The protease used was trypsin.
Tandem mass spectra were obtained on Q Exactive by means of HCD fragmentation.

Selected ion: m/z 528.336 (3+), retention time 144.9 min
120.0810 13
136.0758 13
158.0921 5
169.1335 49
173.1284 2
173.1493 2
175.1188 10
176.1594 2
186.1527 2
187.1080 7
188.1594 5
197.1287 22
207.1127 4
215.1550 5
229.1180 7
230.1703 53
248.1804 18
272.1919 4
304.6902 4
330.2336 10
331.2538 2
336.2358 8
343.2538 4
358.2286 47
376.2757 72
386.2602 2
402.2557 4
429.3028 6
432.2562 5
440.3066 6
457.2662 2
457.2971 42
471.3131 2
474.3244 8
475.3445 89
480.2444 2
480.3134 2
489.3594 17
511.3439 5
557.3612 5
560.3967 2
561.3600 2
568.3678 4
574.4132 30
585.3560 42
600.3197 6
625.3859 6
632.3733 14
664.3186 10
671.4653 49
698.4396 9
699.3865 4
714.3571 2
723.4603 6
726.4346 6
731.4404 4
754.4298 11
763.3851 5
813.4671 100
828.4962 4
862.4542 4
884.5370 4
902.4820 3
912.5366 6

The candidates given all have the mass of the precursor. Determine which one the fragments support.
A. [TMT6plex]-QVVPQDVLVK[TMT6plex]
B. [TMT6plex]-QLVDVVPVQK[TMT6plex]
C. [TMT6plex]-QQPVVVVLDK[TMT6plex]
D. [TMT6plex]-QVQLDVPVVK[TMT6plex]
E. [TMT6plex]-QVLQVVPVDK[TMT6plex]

D; [TMT6plex]-QVQLDVPVVK[TMT6plex]. b and y ion matches: 4 for A, 3 for B, 2 for C, 11 for D and 4 for E.

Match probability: 99%
Assignments:
- 169.1335: VP-CO internal
- 197.1287: VP internal
- 229.1180: LD internal
- 230.1703: intact tag
- 330.2336: a1
- 336.2358: y4^2
- 358.2286: b1
- 376.2757: y1
- 429.3028: a2
- 457.2971: b2
- 475.3445: y2
- 557.3612: a3
- 574.4132: y3
- 585.3560: b3
- 671.4653: y4
- 698.4396: b4
- 813.4671: b5
- 884.5370: a6
- 912.5366: b6